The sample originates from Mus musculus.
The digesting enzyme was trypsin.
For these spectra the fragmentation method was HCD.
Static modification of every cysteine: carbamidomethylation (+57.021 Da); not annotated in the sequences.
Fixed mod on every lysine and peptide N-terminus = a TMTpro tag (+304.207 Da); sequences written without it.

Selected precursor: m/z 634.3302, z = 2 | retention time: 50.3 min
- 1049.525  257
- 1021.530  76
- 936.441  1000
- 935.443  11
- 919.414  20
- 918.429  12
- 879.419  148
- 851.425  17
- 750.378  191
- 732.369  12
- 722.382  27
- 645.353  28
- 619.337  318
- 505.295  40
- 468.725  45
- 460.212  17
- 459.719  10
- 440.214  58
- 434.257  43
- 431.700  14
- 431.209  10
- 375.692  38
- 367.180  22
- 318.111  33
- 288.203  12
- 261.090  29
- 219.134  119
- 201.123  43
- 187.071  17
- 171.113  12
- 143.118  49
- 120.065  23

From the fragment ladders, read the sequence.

Given a precursor m/z of 634.3302 and a charge of 2+, the neutral mass equals 1266.646 Da.

The b series is read from the N-terminus and starts from a proton (1.007):
b1 434.257: +433.250 = E with the terminal +304.21
b2 505.295: +71.038 = A
b3 619.337: +114.042 = N
b4 750.378: +131.041 = M
b5 879.419: +129.041 = E
b6 936.441: +57.022 = G
b7 1049.525: +113.084 = L/I
The gap from the last b ion to the whole peptide (MH+, less water) is 200.12, which corresponds to maybe L/I + S, or T + V; order not shown

Result: EANMEGL[200.12], incomplete where a mass is shown. I and L are not distinguished.

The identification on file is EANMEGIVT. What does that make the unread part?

VT accounts for the 200.12 gap (calc. 200.116).
Its calculated mass is 1266.645 Da, and the precursor gives 1266.646.

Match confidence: firm, 99%
Peak assignments: 120.065 -> y1, 219.134 -> y2, 434.257 -> b1, 505.295 -> b2, 619.337 -> b3, 750.378 -> b4, 879.419 -> b5, 936.441 -> b6, 1049.525 -> b7, 201.123 -> y2-H2O, 732.369 -> b4-H2O, 918.429 -> b6-H2O, 919.414 -> b6-NH3, 722.382 -> a4, 851.425 -> a5, 1021.530 -> a7, 143.118 -> int. GI-CO, 171.113 -> int. GI, 187.071 -> int. EG, 261.090 -> int. ME, 318.111 -> int. MEG